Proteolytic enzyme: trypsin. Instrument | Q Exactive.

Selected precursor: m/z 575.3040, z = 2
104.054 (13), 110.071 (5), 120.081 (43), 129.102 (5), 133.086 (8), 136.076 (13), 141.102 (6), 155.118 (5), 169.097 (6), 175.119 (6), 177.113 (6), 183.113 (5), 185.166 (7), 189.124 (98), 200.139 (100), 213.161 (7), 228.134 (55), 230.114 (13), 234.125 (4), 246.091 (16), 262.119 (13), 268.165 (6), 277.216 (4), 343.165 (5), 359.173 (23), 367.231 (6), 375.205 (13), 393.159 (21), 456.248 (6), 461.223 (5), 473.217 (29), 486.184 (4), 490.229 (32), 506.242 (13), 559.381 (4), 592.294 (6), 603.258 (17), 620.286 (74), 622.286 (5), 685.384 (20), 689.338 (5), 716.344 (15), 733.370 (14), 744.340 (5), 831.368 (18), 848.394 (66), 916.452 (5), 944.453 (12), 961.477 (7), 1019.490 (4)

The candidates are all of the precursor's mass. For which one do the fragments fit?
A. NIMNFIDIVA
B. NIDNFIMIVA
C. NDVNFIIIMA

A

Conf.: 99%
Assignments:
* 104.054 = imm. M
* 120.081 = imm. F
* 185.166 = int IV-CO
* 189.124 = y2
* 200.139 = a2
* 213.161 = int IV
* 228.134 = b2
* 234.125 = int NF-CO
* 246.091 = int MN
* 262.119 = int NF
* 359.173 = b3
* 375.205 = int NFI
* 393.159 = int MNF
* 473.217 = b4
* 490.229 = int NFID
* 506.242 = int IMNF
* 592.294 = a5
* 603.258 = b5-NH3
* 620.286 = b5
* 716.344 = b6-NH3
* 733.370 = b6
* 831.368 = b7-NH3
* 848.394 = b7
* 944.453 = b8-NH3
* 961.477 = b8